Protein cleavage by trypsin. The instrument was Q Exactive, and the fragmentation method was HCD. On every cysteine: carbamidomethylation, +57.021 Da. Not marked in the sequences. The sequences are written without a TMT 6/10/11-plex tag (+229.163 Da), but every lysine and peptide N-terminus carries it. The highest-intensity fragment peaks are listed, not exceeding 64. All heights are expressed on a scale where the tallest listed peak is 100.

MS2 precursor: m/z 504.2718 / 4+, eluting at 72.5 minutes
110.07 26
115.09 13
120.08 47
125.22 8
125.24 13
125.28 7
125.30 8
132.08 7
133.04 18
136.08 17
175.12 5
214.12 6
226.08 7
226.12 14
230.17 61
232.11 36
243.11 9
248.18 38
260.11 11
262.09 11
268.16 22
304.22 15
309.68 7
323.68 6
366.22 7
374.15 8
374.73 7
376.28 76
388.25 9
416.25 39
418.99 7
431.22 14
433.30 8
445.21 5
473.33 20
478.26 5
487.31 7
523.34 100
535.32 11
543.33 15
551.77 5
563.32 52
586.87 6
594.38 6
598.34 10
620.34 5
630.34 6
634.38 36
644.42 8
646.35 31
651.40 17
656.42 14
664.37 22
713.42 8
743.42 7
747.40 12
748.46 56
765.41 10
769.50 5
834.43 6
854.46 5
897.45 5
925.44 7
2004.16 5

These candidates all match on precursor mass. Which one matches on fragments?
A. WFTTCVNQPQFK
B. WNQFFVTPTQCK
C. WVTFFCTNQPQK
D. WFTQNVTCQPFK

A - WFTTCVNQPQFK. Matched b and y ion counts: 10 for A, 4 for B, 2 for C and 7 for D.

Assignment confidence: 99%
Ion assignments: y_1 (376.28), y_2 (523.34), y_3 (651.40), y_4 (748.46), y_4^2 (374.73), b_1 (416.25), b_2 (563.32), b_3 (664.37), b_4 (765.41), b_5 (925.44), y_3-NH3 (634.38), y_4-NH3^2 (366.22), b_3-H2O (646.35), b_4-H2O (747.40), a_1 (388.25), a_2 (535.32), a_5 (897.45), int(VN) (214.12), int(QP) (226.12), int(CV-CO) (232.11), int(NQ) (243.11), int(CV) (260.11), int(TC) (262.09), int(CVN) (374.15), Imm-F (120.08), Imm-C(cam) (133.04), intact tag (230.17)